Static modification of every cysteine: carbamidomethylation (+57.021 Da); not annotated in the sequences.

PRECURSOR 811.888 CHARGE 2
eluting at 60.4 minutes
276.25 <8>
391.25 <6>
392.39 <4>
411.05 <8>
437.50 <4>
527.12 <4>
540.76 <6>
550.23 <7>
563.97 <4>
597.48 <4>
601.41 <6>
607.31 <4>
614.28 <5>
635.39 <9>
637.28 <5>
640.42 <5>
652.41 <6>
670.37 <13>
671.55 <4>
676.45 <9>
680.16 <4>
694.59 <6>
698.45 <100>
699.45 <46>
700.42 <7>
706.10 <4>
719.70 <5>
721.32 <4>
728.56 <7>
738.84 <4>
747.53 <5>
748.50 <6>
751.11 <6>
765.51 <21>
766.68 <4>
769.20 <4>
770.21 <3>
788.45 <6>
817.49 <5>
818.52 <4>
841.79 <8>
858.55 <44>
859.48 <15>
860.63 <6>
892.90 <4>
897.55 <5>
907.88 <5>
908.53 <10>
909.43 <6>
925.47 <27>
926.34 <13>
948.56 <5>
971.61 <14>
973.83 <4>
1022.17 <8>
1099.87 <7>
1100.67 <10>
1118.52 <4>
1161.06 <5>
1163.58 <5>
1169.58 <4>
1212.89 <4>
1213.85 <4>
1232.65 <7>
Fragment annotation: 276.25 [y2]; 391.25 [y3]; 601.41 [y5]; 635.39 [b5-NH3]; 652.41 [b5]; 698.45 [y6]; 699.45 [y6 13C]; 748.50 [b6-NH3]; 765.51 [b6]; 766.68 [b6 13C]; 858.55 [y7]; 859.48 [y7 13C]; 908.53 [b7-NH3]; 909.43 [b7-NH3 13C]; 925.47 [b7]; 926.34 [b7 13C]; 971.61 [y8]; 1232.65 [b10]
Match: SCYLQLCPPLDTR [confident]
Chemical formula: C69H111N19O22S2
Explained intensity: 58%
Bonds covered: 6 of 12
Neutral mass: 1621.761 Da
Residues whose order the peaks leave open: S1-Q5, P9-L10, T12-R13

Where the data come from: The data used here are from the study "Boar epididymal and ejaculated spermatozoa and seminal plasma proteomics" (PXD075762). Taxonomy: Sus scrofa domesticus. Recorded for this sample: strain: Pietrain; material: epididymal spermatozoa; health: mature fertile; fraction: gel band 16; extract: SDS extraction, SDS-PAGE in-gel tryptic digest. Proteins were digested with trypsin. Which instrument and fragmentation? LTQ Orbitrap Velos and CID. Fragment masses are of low resolution, good to about 0.5 m/z.